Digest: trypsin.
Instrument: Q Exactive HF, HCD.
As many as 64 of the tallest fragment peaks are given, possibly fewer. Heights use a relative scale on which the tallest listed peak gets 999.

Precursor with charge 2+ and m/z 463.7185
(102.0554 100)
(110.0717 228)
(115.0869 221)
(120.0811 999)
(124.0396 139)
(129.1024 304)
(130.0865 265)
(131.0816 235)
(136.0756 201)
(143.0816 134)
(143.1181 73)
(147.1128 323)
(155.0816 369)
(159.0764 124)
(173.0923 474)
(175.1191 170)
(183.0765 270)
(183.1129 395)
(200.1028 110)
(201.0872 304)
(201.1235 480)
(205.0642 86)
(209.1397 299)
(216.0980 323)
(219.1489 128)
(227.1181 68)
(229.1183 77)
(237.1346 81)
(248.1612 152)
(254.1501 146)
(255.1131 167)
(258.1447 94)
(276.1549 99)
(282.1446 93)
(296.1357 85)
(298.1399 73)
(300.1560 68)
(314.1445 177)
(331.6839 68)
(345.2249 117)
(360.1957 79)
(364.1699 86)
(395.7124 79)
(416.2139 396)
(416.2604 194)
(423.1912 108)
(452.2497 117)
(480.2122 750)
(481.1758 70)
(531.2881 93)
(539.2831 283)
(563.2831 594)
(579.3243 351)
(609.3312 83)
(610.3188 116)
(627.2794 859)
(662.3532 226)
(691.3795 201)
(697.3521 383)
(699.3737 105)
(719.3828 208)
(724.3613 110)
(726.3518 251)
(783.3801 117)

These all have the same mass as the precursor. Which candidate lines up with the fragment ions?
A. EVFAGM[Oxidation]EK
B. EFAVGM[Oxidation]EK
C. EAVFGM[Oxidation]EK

C
Count of matched b and y ions: 5 for A, 4 for B and 9 for C.

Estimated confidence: 99%
Annotated peaks:
y1: 147.1128
y2: 276.1549
y3: 423.1912
y4: 480.2122
y5: 627.2794
y5^2: 314.1445
y6: 726.3518
b2: 201.0872
b3: 300.1560
y1-H2O: 129.1024
y1-NH3: 130.0865
y2-H2O: 258.1447
y4-CH4SO: 416.2139
y5-CH4SO: 563.2831
y6-CH4SO: 662.3532
b2-H2O: 183.0765
b3-H2O: 282.1446
a1: 102.0554
a2: 173.0923
int FGM[Oxidation]E: 481.1758
imm F: 120.0811
Probably co-isolated: EVSASGFTK/2 at m/z 463.24, with b2 229.1183, y2 248.1612, y4 452.2497, y5 539.2831, y6 610.3188, y7 697.3521